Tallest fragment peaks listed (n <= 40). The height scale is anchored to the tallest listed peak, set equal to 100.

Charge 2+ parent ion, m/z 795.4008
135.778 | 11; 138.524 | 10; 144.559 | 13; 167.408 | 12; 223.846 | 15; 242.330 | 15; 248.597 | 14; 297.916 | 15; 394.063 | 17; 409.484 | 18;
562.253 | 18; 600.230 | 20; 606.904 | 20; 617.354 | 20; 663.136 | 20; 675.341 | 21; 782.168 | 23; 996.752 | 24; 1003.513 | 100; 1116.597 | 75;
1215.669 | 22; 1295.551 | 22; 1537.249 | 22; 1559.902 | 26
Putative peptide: MDQVLTNLIDNASR - 90%
Formula: C65H112N20O24S
Monoisotopic mass: 1588.7879 Da
Bond coverage: 5 of 13
Observed mass: 1588.787 Da
Residues whose order the peaks leave open: M1-Q3, T6-L8, D10-R14
Peak labels: y5 562.253; y6 675.341; y9 1003.513; y10 1116.597; y11 1215.669

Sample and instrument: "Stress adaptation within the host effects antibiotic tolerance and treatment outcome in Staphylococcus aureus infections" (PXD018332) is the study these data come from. The specimen is from Staphylococcus aureus. Sample conditions: extract: insoluble protein fraction, trypsin digest. The digestion used trypsin. The instrument was Q Exactive.